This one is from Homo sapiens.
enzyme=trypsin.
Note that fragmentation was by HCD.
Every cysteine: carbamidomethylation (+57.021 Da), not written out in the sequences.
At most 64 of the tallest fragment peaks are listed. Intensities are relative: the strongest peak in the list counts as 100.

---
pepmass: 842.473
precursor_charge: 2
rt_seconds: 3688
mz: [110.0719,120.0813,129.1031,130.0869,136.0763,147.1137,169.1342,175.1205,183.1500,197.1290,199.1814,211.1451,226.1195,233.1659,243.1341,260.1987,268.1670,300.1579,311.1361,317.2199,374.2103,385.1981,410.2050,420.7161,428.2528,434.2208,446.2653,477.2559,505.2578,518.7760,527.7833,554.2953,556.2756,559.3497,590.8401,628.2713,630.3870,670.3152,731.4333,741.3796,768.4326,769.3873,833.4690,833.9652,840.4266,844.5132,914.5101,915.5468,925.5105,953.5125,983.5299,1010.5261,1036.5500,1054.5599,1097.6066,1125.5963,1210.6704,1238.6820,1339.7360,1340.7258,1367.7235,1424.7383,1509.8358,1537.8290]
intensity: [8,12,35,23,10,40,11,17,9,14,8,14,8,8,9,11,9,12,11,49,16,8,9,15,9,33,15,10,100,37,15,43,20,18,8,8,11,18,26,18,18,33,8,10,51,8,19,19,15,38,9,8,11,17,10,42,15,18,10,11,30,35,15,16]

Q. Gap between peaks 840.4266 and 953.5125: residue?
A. The peaks are 113.0859 apart, matching leucine or isoleucine (L/I) with residue mass 113.0841.

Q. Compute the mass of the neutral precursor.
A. 1682.931 Da, i.e. (m/z − 1.00728) × 2.

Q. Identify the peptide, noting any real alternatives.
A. [+42.0106]-REVENVAITALEGLK
Assignment confidence: 0.99

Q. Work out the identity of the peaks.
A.
- 129.1031: y1-H2O+
- 130.0869: y1-NH3+
- 147.1137: y1+
- 243.1341: internal LE
- 260.1987: y2+
- 300.1579: internal LEG
- 311.1361: b2-NH3+
- 317.2199: y3+
- 410.2050: b3-NH3+
- 420.7161: b7++
- 428.2528: y4-H2O+
- 446.2653: y4+
- 477.2559: b8++
- 518.7760: b9-H2O++
- 527.7833: b9++
- 554.2953: b10-H2O++
- 556.2756: b4+
- 559.3497: y5+
- 630.3870: y6+
- 670.3152: b5+
- 731.4333: y7+
- 769.3873: b6+
- 833.4690: precursor-H2O++
- 833.9652: precursor-NH3++
- 840.4266: b7+
- 844.5132: y8+
- 925.5105: a8+
- 953.5125: b8+
- 1036.5500: b9-H2O+
- 1054.5599: b9+
- 1097.6066: a10+
- 1125.5963: b10+
- 1238.6820: b11+
- 1339.7360: a12+
- 1367.7235: b12+
- 1424.7383: b13+
- 1509.8358: a14+
- 1537.8290: b14+

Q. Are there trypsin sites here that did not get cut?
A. 1 in total, after R1.

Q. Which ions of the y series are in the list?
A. y1, y2, y3, y4, y5, y6, y7 and y8.